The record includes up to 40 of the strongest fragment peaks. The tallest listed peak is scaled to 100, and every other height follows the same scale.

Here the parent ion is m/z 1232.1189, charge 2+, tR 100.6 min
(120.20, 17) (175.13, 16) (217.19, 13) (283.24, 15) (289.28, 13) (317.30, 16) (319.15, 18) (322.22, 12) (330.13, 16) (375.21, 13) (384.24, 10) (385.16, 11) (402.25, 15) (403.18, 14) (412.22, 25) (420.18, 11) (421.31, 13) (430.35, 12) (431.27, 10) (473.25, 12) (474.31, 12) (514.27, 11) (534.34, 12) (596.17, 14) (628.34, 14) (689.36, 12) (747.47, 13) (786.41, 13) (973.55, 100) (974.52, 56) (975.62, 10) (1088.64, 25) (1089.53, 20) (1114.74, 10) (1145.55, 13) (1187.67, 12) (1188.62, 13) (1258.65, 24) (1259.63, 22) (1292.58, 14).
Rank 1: GNFTPNAEFNIAVDPEAAALVFR (prob. 99%)
Mods: none
Calculated mass: 2462.2230 Da
Error: +0.1 ppm
Cleavages seen: 11 of 22
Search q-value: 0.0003
Precursor neutral mass: 2462.223 Da
Residues the ladder does not order: G1-F3, P5-I11, P15-E16
Interpreted peaks:
| m/z | ion |
|---|---|
| 120.20 | imm. F |
| 175.13 | y1 |
| 319.15 | b3 |
| 322.22 | y2 |
| 402.25 | b4-H2O |
| 420.18 | b4 |
| 421.31 | y3 |
| 534.34 | y4 |
| 747.47 | y7 |
| 973.55 | y9 |
| 974.52 | y9+i |
| 1088.64 | y10 |
| 1089.53 | y10+i |
| 1187.67 | y11 |
| 1188.62 | b11-NH3 |
| 1258.65 | y12 |
| 1259.63 | y12+i |

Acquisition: The origin of the sample is Salmonella phage SPN3US. Sample details: material: cells; medium: M9CA medium with glucose. The proteins were cleaved with trypsin. Source instrument: Orbitrap Fusion Lumos. Fragment tolerance: 0.5 m/z.